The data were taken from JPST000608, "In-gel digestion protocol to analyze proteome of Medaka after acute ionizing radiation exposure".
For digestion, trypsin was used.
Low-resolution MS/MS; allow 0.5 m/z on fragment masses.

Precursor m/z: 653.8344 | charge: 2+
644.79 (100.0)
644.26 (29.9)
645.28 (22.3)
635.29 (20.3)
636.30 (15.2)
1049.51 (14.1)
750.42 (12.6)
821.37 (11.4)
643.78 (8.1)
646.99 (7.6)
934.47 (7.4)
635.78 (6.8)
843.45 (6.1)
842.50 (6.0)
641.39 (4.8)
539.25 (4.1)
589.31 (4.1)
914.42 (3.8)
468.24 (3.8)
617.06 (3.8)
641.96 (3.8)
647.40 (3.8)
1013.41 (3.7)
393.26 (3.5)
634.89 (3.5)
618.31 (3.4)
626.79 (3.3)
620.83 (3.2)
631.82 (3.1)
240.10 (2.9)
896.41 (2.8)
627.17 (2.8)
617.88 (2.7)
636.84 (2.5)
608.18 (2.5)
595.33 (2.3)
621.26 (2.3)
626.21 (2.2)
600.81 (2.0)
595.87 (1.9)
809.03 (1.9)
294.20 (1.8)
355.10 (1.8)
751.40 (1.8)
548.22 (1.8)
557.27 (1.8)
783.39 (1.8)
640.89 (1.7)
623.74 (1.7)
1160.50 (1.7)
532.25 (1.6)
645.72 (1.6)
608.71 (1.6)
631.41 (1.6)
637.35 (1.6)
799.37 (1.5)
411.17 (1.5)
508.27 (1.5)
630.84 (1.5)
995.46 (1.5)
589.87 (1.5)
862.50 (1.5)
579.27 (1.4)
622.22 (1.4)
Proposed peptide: EKDLANQDVFK
Assignment confidence: firm
Lower-ranked matches: none found
PTMs: none | Mass error: -1.7 ppm | Explained intensity: 52% | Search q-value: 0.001
Peak labels:
- 294.20: y2
- 393.26: y3
- 508.27: y4
- 636.30: y5
- 750.42: y6
- 821.37: y7
- 934.47: y8
- 1049.51: y9
- 589.31: y10^2
- 557.27: b5
- 799.37: b7
- 914.42: b8
- 1013.41: b9
- 618.31: y5-18
- 240.10: b2-18
- 468.24: b4-18
- 539.25: b5-18
- 896.41: b8-18
- 644.79: precursor-18^2
- 751.40: y6 13C